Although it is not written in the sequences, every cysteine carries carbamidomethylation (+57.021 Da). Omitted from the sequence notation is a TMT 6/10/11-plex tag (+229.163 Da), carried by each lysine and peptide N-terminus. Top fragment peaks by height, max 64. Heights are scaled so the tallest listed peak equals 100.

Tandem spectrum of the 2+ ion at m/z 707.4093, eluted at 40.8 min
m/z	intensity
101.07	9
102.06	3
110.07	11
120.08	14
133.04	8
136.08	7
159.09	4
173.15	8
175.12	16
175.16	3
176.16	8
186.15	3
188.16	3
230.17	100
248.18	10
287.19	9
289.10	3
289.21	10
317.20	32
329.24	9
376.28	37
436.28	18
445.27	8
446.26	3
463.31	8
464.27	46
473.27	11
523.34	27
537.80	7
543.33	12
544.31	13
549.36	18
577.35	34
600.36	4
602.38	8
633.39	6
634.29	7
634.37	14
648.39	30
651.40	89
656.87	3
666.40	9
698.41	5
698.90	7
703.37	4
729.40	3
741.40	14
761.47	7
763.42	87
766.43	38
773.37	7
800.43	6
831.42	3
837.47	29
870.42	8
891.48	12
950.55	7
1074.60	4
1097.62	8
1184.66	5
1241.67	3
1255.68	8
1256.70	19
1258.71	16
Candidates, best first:
1. SFIAN[Deamidated]QFK	confident
PTMs: deamidation on N5; Calculated mass: 1412.8069 Da; Share of listed intensity explained: 69%; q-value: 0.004; Source protein: Sarcoplasmic calcium-binding protein variant c (SCPc, A0A0B5JJZ2); Precursor neutral mass: 1412.804 Da; Residues whose order the peaks leave open: none
Assignments:
376.28,y(1)
523.34,y(2)
651.40,y(3)
766.43,y(4)
837.47,y(5)
950.55,y(6)
1097.62,y(7)
317.20,b(1)
464.27,b(2)
577.35,b(3)
648.39,b(4)
763.42,b(5)
891.48,b(6)
633.39,y(3)-H2O
634.37,y(3)-NH3
446.26,b(2)-H2O
289.21,a(1)
436.28,a(2)
549.36,a(3)
698.41,parent-H2O²⁺
698.90,parent-NH3²⁺
101.07,Imm-Q
120.08,Imm-F
230.17,whole tag

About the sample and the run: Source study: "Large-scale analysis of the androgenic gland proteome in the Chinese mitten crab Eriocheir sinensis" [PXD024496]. Taxon: Eriocheir sinensis. Sample details: material: androgenic gland. The protein sample was treated with trypsin for digestion. Instrument: Q Exactive HF (fragmentation by HCD).